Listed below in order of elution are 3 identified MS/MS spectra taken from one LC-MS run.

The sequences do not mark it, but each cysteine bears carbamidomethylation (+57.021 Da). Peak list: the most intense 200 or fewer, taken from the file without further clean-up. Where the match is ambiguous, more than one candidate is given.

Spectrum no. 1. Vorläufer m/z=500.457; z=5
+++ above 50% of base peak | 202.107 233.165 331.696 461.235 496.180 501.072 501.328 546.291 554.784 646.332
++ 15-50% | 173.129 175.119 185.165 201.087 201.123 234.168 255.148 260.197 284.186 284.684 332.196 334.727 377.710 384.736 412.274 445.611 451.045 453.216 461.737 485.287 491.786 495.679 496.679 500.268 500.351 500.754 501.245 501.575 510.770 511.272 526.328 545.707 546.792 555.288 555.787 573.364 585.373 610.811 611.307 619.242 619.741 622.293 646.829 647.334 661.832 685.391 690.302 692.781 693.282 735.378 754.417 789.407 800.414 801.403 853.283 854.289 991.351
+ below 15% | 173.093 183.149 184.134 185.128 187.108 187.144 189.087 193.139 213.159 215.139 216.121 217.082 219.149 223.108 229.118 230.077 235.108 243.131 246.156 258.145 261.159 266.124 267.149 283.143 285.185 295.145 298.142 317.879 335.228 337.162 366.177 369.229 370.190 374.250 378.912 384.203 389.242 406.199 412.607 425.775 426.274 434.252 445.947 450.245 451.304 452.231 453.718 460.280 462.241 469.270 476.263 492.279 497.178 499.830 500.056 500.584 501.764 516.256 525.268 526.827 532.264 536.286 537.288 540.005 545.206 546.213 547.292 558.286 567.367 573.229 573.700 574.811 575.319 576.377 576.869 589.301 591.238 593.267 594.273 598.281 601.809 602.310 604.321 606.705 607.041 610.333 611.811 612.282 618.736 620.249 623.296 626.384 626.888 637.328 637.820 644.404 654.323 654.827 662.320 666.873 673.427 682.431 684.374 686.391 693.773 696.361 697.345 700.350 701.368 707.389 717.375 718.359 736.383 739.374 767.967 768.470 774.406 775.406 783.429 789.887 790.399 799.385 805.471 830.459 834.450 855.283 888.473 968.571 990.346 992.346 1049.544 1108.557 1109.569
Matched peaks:
697.35,y6
1108.56,y10
554.78,y10 2+
370.19,y10 3+
604.32,y11 2+ +V
661.83,y12 2+ +D
266.12,b3 +GAH
337.16,b4 +A
450.25,b5 +I
283.14,b6 2+ +N(+0.98)
622.29,b7 +G
735.38,b8 +L
834.45,b9 +V
532.26,b11 2+ +ND
717.38,b8-H2O
718.36,b8-NH3
555.29,y10 2+ isotope
555.79,y10 2+ 2nd isotope
623.30,b7 isotope
736.38,b8 isotope
1109.57,y10 isotope
Best match: GAHAIN(+0.98)GLVNDIDVPADKDSGKYK (85%)
Modified residues: deamidation on N6 | Source protein: Geranylgeranyl diphosphate reductase, chloroplastic (GGR, D7FRX5) | Protein positions: 160-183

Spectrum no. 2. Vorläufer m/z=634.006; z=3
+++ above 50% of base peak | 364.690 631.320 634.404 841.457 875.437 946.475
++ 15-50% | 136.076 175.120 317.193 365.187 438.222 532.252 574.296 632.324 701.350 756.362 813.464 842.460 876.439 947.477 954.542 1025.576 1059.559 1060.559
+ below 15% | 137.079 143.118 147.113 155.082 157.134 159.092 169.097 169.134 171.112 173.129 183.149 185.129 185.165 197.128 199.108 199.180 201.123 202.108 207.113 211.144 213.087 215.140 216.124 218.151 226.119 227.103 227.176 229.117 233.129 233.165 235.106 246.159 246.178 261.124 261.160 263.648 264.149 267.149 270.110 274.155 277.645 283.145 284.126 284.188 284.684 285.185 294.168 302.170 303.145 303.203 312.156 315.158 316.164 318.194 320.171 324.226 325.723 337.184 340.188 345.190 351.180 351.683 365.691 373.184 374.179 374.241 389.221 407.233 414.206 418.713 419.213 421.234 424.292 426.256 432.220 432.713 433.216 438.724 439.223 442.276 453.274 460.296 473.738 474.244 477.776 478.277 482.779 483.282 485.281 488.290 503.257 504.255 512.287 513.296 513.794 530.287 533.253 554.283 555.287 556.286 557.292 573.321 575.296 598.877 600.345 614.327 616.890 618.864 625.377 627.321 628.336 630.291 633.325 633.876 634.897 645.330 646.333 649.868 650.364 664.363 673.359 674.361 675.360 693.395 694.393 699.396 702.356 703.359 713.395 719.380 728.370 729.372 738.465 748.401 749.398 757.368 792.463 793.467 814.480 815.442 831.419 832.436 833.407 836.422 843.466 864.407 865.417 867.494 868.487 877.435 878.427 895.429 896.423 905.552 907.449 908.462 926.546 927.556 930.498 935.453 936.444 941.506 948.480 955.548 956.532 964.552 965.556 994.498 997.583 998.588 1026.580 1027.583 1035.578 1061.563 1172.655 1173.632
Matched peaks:
175.12,y1 +R
246.16,y2 +A
317.19,y3 +A
432.22,y4 +D
503.26,y5 +A
574.30,y6 +A
645.33,y7 +A
875.44,y9 +FT(-18.01)
438.22,y9 2+
946.48,y10 +A
473.74,y10 2+
1059.56,y11 +L
530.29,y11 2+
320.17,b2 +YR
532.25,b4 +PD
631.32,b5 +V
728.37,b6 +P
364.69,b6 2+
841.46,b7 +I
421.23,b7 2+
954.54,b8 +L
477.78,b8 2+
1025.58,b9 +A
1172.66,b10 +F
414.21,y4-H2O
556.29,y6-H2O
627.32,y7-H2O
303.15,b2-NH3
504.26,a4
813.46,a7
926.55,a8
997.58,a9
155.08,internal-T(-18.01)A
157.13,internal-LA-CO
169.13,internal-VP-CO
183.15,internal-PI-CO
185.13,internal-LA
197.13,internal-VP
199.18,internal-IL-CO
211.14,internal-PI
213.09,internal-PD
226.12,internal-T(-18.01)AA
227.18,internal-IL
312.16,internal-PDV
324.23,internal-PIL
373.18,internal-AFT(-18.01)A
136.08,imm. Y
137.08,imm. Y isotope
318.19,y3 isotope
438.72,y9 2+ isotope
439.22,y9 2+ 2nd isotope
474.24,y10 2+ isotope
478.28,b8 2+ isotope
533.25,b4 isotope
557.29,y6-H2O isotope
575.30,y6 isotope
632.32,b5 isotope
633.33,b5 2nd isotope
646.33,y7 isotope
729.37,b6 isotope
842.46,b7 isotope
843.47,b7 2nd isotope
876.44,y9 isotope
877.44,y9 2nd isotope
927.56,a8 isotope
947.48,y10 isotope
948.48,y10 2nd isotope
955.55,b8 isotope
998.59,a9 isotope
1026.58,b9 isotope
1027.58,b9 2nd isotope
1060.56,y11 isotope
1061.56,y11 2nd isotope
Best match: YRPDVPILAFT(-18.01)AAADAAR (90%)
Modified residues: dehydration on T11 | Source protein: Pyruvate kinase (Esi_0349_0012, D7FYR2) | Protein positions: 421-438

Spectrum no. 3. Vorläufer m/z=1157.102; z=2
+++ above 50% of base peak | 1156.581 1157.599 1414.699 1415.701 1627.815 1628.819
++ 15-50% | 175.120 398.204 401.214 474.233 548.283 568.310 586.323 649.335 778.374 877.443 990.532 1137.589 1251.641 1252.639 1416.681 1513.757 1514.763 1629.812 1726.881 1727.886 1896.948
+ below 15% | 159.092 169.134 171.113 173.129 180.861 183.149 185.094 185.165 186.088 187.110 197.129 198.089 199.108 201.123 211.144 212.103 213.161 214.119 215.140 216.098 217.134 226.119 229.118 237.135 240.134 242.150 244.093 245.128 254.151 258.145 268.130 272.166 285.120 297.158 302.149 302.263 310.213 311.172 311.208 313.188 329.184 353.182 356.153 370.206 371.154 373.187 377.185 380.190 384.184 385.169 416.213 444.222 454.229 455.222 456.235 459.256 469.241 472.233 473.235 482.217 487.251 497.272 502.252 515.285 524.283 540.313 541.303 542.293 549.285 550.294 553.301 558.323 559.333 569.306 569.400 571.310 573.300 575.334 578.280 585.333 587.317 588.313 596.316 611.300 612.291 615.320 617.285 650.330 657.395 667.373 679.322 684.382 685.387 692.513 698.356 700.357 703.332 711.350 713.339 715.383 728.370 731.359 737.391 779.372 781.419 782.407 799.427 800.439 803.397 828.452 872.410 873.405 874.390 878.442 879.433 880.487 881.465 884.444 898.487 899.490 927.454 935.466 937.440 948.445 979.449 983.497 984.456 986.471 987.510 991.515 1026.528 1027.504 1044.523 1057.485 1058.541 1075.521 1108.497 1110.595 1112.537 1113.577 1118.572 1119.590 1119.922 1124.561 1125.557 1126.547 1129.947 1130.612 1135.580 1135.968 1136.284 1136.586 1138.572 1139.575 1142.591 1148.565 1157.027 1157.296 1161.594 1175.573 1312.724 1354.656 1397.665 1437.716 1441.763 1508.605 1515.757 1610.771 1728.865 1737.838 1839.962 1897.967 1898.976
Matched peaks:
175.12,y1 +R
401.21,y3 +PE
548.28,y4 +F
649.34,y5 +T
778.37,y6 +E
877.44,y7 +V
990.53,y8 +L
1137.59,y9 +F
1251.64,y10 +N
1414.70,y11 +Y
1513.76,y12 +V
1627.82,y13 +N
1726.88,y14 +V
1839.96,y15 +L
171.11,b2 +VA
258.15,b3 +S
416.21,b5 +GT
586.32,b7 +GL
799.43,b9 +VN
898.49,b10 +V
384.18,y3-NH3
1119.59,y9-H2O
1397.67,y11-NH3
1610.77,y13-NH3
240.13,b3-H2O
297.16,b4-H2O
398.20,b5-H2O
455.22,b6-H2O
568.31,b7-H2O
667.37,b8-H2O
781.42,b9-H2O
782.41,b9-NH3
880.49,b10-H2O
881.47,b10-NH3
1044.52,b11-NH3
558.32,a7
185.17,internal-LV-CO
198.09,internal-ASG-H2O
201.12,internal-VE-CO
213.16,internal-LV
214.12,internal-VN
216.10,internal-ASG
217.13,internal-FP-CO
229.12,internal-VE
245.13,internal-FP
313.19,internal-VNV
329.18,internal-GTGL
377.19,internal-NVY
549.29,y4 isotope
779.37,y6 isotope
878.44,y7 isotope
899.49,b10 isotope
1252.64,y10 isotope
1415.70,y11 isotope
1514.76,y12 isotope
1515.76,y12 2nd isotope
1628.82,y13 isotope
1629.81,y13 2nd isotope
1727.89,y14 isotope
Best match: VASGTGLVNVYNFLVETFPER selected as M+1 (99%)
Modified residues: none | Source protein: Glucokinase (Esi_0000_0270, D8LB65) | Protein positions: 206-226

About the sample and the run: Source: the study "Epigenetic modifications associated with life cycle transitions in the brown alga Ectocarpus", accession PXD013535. The origin of the sample is Ectocarpus siliculosus. Conditions of this sample: strain: Ec32; material: histones from isolated nuclei; extract: acid-extracted histones, SDS-PAGE gel band, protease digest. Protease used: trypsin. Fragment spectra were generated by HCD and measured on Q Exactive HF-X.